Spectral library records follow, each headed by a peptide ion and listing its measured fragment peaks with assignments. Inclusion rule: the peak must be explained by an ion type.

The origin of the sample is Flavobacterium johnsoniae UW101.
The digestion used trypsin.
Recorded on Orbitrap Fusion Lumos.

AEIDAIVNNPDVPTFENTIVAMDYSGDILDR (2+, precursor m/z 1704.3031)
500.233 100 b(5);
938.453 81 y(8);
1255.553 69 y(11);
516.312 56 y(4);
1354.623 52 y(12);
613.317 48 b(6);
1053.478 41 y(9);
300.154 35 IDA internal;
1184.516 31 y(10);
175.118 29 y(1);
429.197 26 b(4);
775.391 25 y(7);
712.384 24 b(7);
403.228 23 y(3);
411.185 23 b(4)-H2O;
923.443 21 b(9)-NH3;
472.237 20 a(5);
585.322 17 a(6);
482.222 17 b(5)-H2O;
314.170 14 b(3);
229.092 13 NN internal;
290.145 13 y(2);
201.086 12 b(2);
413.238 12 IDAI internal;
688.354 12 y(6);
1682.799 12 y(15);
826.423 12 b(8);
475.216 9 PTFE internal;
1467.711 9 y(13);
1234.588 8 y(22)^2;
1135.521 8 b(11)-NH3;
921.433 8 y(8)-NH3;
399.222 7 DAIV internal;
385.242 7 TIVA internal;
631.335 7 y(5);
213.086 6 PD internal
Reliability: 99%

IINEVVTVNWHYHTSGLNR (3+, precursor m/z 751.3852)
947.464 100 y(8);
1084.521 85 y(9);
199.179 83 a(2);
784.401 79 y(7);
244.092 60 NE internal;
343.159 51 NEV internal;
1384.640 48 y(11);
842.416 38 y(14)^2;
792.882 37 y(13)^2;
647.344 34 y(6);
1270.598 32 y(10);
227.174 26 b(2);
1584.753 21 y(13);
341.216 21 b(3);
546.297 19 y(5);
226.081 18 NE-H2O internal;
470.259 18 b(4);
692.825 17 y(11)^2;
357.175 16 INE internal;
216.097 16 NE-CO internal;
1483.707 15 y(12);
891.950 15 y(15)^2;
315.165 15 TVN internal;
542.765 15 y(9)^2;
1013.490 14 y(17)^2;
742.359 14 y(12)^2;
228.133 12 IN internal;
201.122 12 VT internal;
282.180 11 VVT-H2O internal;
175.118 11 y(1);
1683.819 10 y(14);
1367.618 10 y(11)-NH3;
273.133 9 NW-CO internal;
635.805 9 y(10)^2;
301.128 9 NW internal;
1067.498 8 y(9)-NH3;
833.909 8 y(14)-NH3^2;
459.265 8 y(4);
930.441 8 y(8)-NH3;
456.242 8 INEV internal;
173.127 8 VT-CO internal;
325.149 8 NEV-H2O internal;
956.469 7 y(16)^2;
1004.981 7 y(17)-NH3^2;
438.186 7 NWH internal;
442.228 7 NEVV internal;
767.380 7 y(7)-NH3;
183.112 6 VT-H2O internal;
300.190 6 VVT internal;
324.144 6 WH internal;
883.440 6 y(15)-NH3^2;
766.390 5 y(7)-H2O;
1567.735 5 y(13)-NH3;
783.877 5 y(13)-H2O^2;
229.117 5 EV internal;
929.453 5 y(8)-H2O;
833.408 5 y(14)-H2O^2;
684.312 5 y(11)-NH3^2
Reliability: 99%

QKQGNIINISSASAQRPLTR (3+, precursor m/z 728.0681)
963.523 100 y(18)^2;
899.494 93 y(17)^2;
757.421 87 y(14)^2;
239.149 55 b(2)-H2O;
722.065 52 precursor-H2O^3;
700.880 52 y(13)^2;
955.012 45 y(18)-NH3^2;
813.963 34 y(15)^2;
1156.598 31 y(11)-NH3;
240.133 29 b(2)-NH3;
486.301 25 y(4);
870.983 20 y(16)^2;
587.317 19 y(11)^2;
175.118 16 y(1);
643.858 15 y(12)^2;
1383.721 14 y(13)-NH3;
368.191 14 b(3)-NH3;
954.517 13 y(18)-H2O^2;
385.218 13 b(3);
1069.567 12 y(10)-NH3;
285.155 11 GNI internal;
911.499 11 y(8)-NH3;
200.138 10 NI-CO internal;
228.133 9 NI internal;
890.987 9 y(17)-NH3^2;
692.365 8 y(13)-NH3^2;
685.716 8 y(19)^3 isotope;
782.447 8 b(7);
982.535 8 y(9)-NH3;
257.159 7 b(2);
539.256 7 b(5)-NH3;
300.129 7 QGN internal;
425.212 7 b(4)-NH3;
1269.681 7 y(12)-NH3;
1173.624 7 y(11);
753.431 6 y(6)-NH3;
824.469 6 y(7)-NH3;
685.383 6 y(19)^3;
341.217 6 NII internal;
367.207 5 b(3)-H2O;
543.800 5 y(10)^2
Reliability: 99%

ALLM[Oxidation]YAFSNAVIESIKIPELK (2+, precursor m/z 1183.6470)
486.290 100 y(4);
298.211 30 b(3);
260.196 25 y(2);
340.185 18 IPE internal;
727.467 17 y(6);
227.102 16 PE internal;
382.142 16 M[Oxidation]YA internal;
1056.616 16 y(9);
445.246 16 b(4);
599.373 15 y(5);
185.127 14 b(2);
615.347 14 b(6)-CH4SO;
1540.882 13 y(14);
1169.707 13 y(10);
311.105 12 M[Oxidation]Y internal;
261.125 12 LM[Oxidation] internal;
1687.949 10 y(15);
927.581 10 y(8);
495.224 9 LM[Oxidation]YA internal;
157.133 8 a(2);
1268.773 8 y(11);
424.188 8 LM[Oxidation]Y internal;
679.346 7 b(6);
283.110 7 M[Oxidation]Y-CO internal;
608.308 7 b(5);
580.313 7 a(5);
1098.522 7 b(10);
242.185 6 y(2)-H2O;
544.310 6 b(5)-CH4SO;
1453.849 6 y(13);
374.209 6 LLM[Oxidation] internal;
1759.983 6 y(16) isotope;
381.248 5 b(4)-CH4SO;
1339.809 5 y(12);
372.186 5 SNAV internal;
468.279 5 y(4)-H2O;
312.154 4 IES-H2O internal;
1034.524 4 b(10)-CH4SO;
1758.983 4 y(16);
330.165 4 IES internal;
840.550 4 y(7);
762.411 4 b(7)-CH4SO;
581.363 4 y(5)-H2O;
420.186 4 AFSN internal
Reliability: 99%

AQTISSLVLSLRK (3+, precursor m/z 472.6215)
616.411 100 y(5);
715.479 77 y(6);
1002.631 66 y(9);
503.328 57 y(4);
200.102 42 b(2);
183.075 36 b(2)-NH3;
915.594 28 y(8);
129.101 27 y(1)-H2O;
301.150 25 b(3)
Reliability: 99%